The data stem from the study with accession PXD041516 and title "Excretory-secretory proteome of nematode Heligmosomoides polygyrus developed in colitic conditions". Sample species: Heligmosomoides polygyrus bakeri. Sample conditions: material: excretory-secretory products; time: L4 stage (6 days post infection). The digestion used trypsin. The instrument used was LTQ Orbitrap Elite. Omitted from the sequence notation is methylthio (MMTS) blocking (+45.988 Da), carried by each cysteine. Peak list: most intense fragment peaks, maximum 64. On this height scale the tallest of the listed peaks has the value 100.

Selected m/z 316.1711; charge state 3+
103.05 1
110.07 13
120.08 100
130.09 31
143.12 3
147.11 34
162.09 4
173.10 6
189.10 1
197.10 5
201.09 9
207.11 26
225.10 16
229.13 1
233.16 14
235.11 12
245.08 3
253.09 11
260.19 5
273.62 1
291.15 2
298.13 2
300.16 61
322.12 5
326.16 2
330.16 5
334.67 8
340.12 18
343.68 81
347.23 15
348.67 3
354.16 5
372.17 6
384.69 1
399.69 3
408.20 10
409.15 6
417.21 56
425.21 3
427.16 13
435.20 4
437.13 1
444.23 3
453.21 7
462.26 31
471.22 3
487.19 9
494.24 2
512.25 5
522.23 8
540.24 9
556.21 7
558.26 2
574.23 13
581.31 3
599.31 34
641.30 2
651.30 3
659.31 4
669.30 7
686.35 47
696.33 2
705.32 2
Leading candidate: LFSHDSLK 0.99
Modified residues: none | Elemental formula: C43H67N11O13 | Error: -0.5 ppm | Intensity explained: 84% | Cleavages seen: 7 of 7 | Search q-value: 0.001 | Observed mass: 945.491 Da | Residues the ladder does not order: none
Fragment matches:
110.07  immonium H
120.08  immonium F
130.09  y1-NH3+
147.11  y1+
197.10  internal SH-CO
207.11  internal FS-CO
225.10  internal SH
233.16  a2+
235.11  internal FS
253.09  internal HD
260.19  y2+
291.15  y5-H2O++
300.16  y5++
334.67  y6-H2O++
340.12  internal SHD
343.68  y6++
347.23  y3+
354.16  internal FSH-H2O
372.17  internal FSH
408.20  y7-H2O++
417.21  y7++
427.16  internal SHDS
453.21  internal HDSL
462.26  y4+
487.19  internal FSHD
581.31  y5-H2O+
599.31  y5+
669.30  b6-H2O+
686.35  y6+